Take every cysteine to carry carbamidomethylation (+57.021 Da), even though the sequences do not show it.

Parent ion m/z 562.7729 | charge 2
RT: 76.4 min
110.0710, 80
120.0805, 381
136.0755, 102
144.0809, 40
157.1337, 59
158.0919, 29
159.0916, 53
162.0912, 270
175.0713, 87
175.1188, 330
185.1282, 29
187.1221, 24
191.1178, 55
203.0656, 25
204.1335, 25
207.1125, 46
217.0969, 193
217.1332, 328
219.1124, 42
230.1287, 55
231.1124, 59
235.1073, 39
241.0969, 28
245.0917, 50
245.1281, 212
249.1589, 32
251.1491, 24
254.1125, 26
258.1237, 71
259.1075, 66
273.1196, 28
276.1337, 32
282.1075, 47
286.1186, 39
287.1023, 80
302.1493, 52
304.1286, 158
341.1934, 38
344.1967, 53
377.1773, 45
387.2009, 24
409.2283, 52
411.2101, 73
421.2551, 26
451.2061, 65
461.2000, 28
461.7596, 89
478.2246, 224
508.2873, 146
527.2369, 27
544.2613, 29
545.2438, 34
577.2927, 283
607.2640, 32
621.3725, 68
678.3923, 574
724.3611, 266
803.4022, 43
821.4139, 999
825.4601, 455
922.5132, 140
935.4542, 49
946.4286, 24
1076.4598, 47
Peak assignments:
* 175.12 = y1+
* 377.18 = y3+
* 478.22 = y4+
* 577.29 = y5+
* 724.36 = y6+
* 821.41 = y7+
* 411.21 = y7++
* 935.45 = y8+
* 304.13 = b2+
* 158.09 = y1-NH3+
* 273.12 = y2-NH3+
* 461.20 = y4-NH3+
* 803.40 = y7-H2O+
* 286.12 = b2-H2O+
* 287.10 = b2-NH3+
* 162.09 = a1+
* 276.13 = a2+
* 175.07 = int SD-CO
* 203.07 = int SD
* 217.13 = int PF-CO
* 245.13 = int PF
* 344.20 = int PFV
* 120.08 = imm(F)
Best candidate: [Acetyl]-FNPFVTSDR
ID confidence: very high
Modifications: acetylation on the N-terminus
Molecular formula: C51H73N13O16
Intensity explained: 56%
Observed mass: 1123.531 Da
Order not fixed by the main ion series: S7-D8

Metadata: Sample from Homo sapiens. Conditions of this sample: clinical group: histologically normal; time: adult; material: testis; extract: SDS-PAGE gel protein fractionation; method: gel fractionation, LTQ Orbitrap Elite; fraction: 22. Digestion protease: trypsin. Fragmentation: HCD.